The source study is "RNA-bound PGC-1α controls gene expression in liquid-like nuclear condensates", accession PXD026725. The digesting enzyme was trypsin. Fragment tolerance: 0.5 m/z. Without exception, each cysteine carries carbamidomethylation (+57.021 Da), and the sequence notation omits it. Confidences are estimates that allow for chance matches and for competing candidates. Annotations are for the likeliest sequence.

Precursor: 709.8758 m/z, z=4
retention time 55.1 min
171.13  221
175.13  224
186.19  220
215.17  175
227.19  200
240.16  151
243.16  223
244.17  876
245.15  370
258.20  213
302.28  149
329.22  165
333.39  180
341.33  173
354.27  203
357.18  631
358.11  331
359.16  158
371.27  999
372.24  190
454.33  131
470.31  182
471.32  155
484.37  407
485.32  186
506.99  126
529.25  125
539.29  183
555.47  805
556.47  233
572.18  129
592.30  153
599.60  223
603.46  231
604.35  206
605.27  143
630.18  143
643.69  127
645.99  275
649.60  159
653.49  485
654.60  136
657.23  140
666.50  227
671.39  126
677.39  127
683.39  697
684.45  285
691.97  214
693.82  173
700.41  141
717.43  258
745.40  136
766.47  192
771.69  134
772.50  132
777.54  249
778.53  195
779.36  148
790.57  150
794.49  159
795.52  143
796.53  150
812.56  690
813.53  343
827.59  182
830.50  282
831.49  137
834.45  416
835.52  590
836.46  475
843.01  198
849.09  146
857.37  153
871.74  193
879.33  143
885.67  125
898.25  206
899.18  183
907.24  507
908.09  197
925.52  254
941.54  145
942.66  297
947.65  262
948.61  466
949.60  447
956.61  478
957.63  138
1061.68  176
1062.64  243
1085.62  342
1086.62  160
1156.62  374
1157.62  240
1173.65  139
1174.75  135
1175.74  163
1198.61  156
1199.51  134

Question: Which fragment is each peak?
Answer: 175.13 (y1) | 371.27 (y3) | 484.37 (y4) | 555.47 (y5) | 683.39 (y6) | 812.56 (y7) | 925.52 (y8) | 171.13 (b2) | 529.25 (b5) | 671.39 (b7) | 827.59 (b8) | 1085.62 (b10) | 1156.62 (b11) | 843.01 (b16^2+) | 907.24 (b18^2+) | 354.27 (y3-17) | 666.50 (y6-17) | 794.49 (y7-18) | 956.61 (b19^2+ or b9) | 372.24 (y3 isotope) | 556.47 (y5 isotope) | 684.45 (y6 isotope) | 813.53 (y7 isotope) | 1086.62 (b10 isotope) | 1157.62 (b11 isotope)

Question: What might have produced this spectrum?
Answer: VAEQTAAREEAKEEAAAGVLEQAIPVR
Estimated probability: 99%
Close rivals: none in contention

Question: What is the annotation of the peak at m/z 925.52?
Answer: What appears at m/z 925.52 is y8, namely the last 8 residues (LEQAIPVR), charge 1+.

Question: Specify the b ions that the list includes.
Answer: b2, b5, b7, b8, b10, b11, b16 and b18.